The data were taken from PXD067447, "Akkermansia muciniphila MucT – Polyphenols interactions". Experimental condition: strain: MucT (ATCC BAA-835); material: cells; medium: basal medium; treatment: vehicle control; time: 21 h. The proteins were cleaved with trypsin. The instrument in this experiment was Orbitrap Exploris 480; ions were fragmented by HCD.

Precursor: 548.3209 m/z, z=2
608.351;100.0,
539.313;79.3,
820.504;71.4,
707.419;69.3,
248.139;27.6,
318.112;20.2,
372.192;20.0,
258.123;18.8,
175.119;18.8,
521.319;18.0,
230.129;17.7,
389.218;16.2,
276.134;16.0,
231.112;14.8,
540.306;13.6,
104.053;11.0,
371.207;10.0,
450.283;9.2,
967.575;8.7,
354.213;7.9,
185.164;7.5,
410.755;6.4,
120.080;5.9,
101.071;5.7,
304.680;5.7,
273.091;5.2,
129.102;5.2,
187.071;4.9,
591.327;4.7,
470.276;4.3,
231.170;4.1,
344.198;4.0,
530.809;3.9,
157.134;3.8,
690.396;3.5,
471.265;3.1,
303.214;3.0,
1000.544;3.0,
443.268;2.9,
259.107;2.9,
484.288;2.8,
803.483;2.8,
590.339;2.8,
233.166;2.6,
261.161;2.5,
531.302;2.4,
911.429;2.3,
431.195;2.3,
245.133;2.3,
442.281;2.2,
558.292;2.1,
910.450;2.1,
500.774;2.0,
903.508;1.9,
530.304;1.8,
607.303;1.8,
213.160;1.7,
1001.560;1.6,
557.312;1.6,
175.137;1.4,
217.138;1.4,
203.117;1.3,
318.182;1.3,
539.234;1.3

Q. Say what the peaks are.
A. y1 +R (175.119) | y2 +K (303.214) | y3 +F (450.283) | y4 +A (521.319) | y4²⁺ (261.161) | y5 +S (608.351) | y5²⁺ (304.680) | y6 +V (707.419) | y6²⁺ (354.213) | y7 +L (820.504) | y7²⁺ (410.755) | y8 +F (967.575) | y8²⁺ (484.288) | b2 +QF (276.134) | b3 +L (389.218) | y5-H2O (590.339) | y5-NH3 (591.327) | y6-NH3 (690.396) | y7-NH3 (803.483) | b2-H2O (258.123) | b2-NH3 (259.107) | b3-H2O (371.207) | b3-NH3 (372.192) | b4-H2O (470.276) | b4-NH3 (471.265) | b5-H2O (557.312) | b5-NH3 (558.292) | b8-H2O (903.508) | a1 (101.071) | a2 (248.139) | precursor-H2O²⁺ (539.313) | internal-LV-CO (185.164) | internal-LV (213.160) | immonium F (120.080)

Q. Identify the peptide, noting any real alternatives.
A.
* QFLVSAFKR: confident

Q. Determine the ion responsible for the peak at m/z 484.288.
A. m/z 484.288 is identified as y8²⁺, representing the last 8 residues (FLVSAFKR), charge 2+.

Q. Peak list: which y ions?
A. y1, y2, y3, y4, y5, y6, y7 and y8.